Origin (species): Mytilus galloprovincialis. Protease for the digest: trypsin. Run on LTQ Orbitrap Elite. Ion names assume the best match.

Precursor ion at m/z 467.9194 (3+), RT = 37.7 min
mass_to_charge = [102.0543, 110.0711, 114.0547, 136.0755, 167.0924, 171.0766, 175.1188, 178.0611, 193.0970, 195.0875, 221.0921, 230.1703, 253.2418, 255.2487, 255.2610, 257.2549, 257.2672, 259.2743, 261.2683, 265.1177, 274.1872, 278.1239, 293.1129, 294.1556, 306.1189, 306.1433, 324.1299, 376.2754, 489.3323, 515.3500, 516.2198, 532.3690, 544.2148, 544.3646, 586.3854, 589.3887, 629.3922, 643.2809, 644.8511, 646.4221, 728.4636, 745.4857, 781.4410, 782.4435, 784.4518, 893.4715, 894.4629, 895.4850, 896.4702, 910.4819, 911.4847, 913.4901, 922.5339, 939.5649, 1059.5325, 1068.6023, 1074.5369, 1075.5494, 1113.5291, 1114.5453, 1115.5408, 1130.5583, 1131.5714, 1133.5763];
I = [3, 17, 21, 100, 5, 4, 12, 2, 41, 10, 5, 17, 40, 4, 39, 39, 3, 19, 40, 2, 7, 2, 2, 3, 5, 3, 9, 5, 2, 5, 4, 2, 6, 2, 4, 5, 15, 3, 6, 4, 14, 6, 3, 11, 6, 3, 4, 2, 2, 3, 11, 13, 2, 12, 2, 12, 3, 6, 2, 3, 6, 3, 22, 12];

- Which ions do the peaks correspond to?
  175.1188 -> y1 +R | 532.3690 -> y2 +K[+229.1629] | 646.4221 -> y3 +N | 745.4857 -> y4 +V | 939.5649 -> y6 +GH | 1068.6023 -> y7 +E | 644.8511 -> y9(2+) +GY | 114.0547 -> b1 +[+42.0106]-A | 171.0766 -> b2 +G | 515.3500 -> y2-NH3 | 629.3922 -> y3-NH3 | 728.4636 -> y4-NH3 | 922.5339 -> y6-NH3 | 306.1433 -> a3 | 294.1556 -> int. GHV | 306.1189 -> int. EGH-H2O | 324.1299 -> int. EGH | 102.0543 -> immonium E | 110.0711 -> immonium H | 136.0755 -> immonium Y | 230.1703 -> intact tag

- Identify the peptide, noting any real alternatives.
  [+42.0106]-AGYEGHVNK[+229.1629]R
Match confidence: very strong

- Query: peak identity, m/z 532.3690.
  The identity of the m/z 532.3690 peak is y2: the last 2 residues (KR), charge 1+.